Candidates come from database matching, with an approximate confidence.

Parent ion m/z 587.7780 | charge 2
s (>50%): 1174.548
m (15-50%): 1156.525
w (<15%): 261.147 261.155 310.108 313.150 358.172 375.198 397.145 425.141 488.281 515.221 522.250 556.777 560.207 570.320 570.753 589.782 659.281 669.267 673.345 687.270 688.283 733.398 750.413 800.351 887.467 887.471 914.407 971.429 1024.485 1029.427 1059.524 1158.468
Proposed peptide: DGDHYVLNGGK
Conf.: 0.99
PTMs: none | Theoretical neutral mass: 1173.5415 Da | Precursor mass error: -0.0 ppm | Explained intensity: 80% | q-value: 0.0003 | Observed mass: 1173.541 Da | Stretches of unproven order: G2-D3, Y5-V6, G9-K11
Ion assignments:
* 261.155 = y3
* 375.198 = y4
* 488.281 = y5
* 750.413 = y7
* 887.471 = y8
* 1059.524 = y10
* 425.141 = b4
* 687.270 = b6
* 800.351 = b7
* 358.172 = y4-NH3
* 570.320 = y6-NH3
* 669.267 = b6-H2O
* 397.145 = a4
* 659.281 = a6
* 1174.548 = prec
* 515.221 = internal DHYV

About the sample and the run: Source species: Caulobacter vibrioides NA1000. Sample conditions: strain: NA1000; material: whole cells. Proteins were digested with trypsin. MS used: timsTOF Pro.